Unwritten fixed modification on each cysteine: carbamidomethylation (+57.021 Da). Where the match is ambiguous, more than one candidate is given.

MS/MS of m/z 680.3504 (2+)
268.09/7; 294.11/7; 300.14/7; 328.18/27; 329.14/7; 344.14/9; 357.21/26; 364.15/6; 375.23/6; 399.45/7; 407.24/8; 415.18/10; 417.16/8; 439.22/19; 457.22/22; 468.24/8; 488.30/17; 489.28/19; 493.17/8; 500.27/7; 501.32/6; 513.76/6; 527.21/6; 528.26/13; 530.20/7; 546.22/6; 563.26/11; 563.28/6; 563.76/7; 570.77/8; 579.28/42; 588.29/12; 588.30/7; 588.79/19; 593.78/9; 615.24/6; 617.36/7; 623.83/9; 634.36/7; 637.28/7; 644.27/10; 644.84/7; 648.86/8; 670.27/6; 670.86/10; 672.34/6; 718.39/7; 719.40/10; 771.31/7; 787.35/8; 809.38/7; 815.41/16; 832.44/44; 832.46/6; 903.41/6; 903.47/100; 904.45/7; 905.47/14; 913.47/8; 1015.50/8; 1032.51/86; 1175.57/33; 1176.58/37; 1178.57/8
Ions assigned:
* 375.23 = y3
* 488.30 = y4
* 718.39 = y6
* 832.44 = y7
* 903.47 = y8
* 1032.51 = y9
* 1175.57 = y10
* 588.30 = y10++
* 644.84 = y11++
* 328.18 = b3
* 457.22 = b4
* 528.26 = b5
* 357.21 = y3-H2O
* 815.41 = y7-NH3
* 579.28 = y10-H2O++
* 439.22 = b4-H2O
* 500.27 = a5
* 344.14 = int. E(+14.02)EA
* 1176.58 = y10 M+1
Ranked matches: {"ALE(+14.02)EANTELEVK": 0.90}
Formula: C58H98N14O23
Matched intensity: 59%
Bond coverage: 8 of 11
Organism: Homo sapiens
Residues the ladder does not order: T7-E8, E10-K12

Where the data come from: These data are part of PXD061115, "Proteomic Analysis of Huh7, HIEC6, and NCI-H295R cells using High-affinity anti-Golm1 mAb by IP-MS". The origin of the sample is Homo sapiens. Digested with trypsin. Acquisition was done on Bruker Daltonics timsTOF series.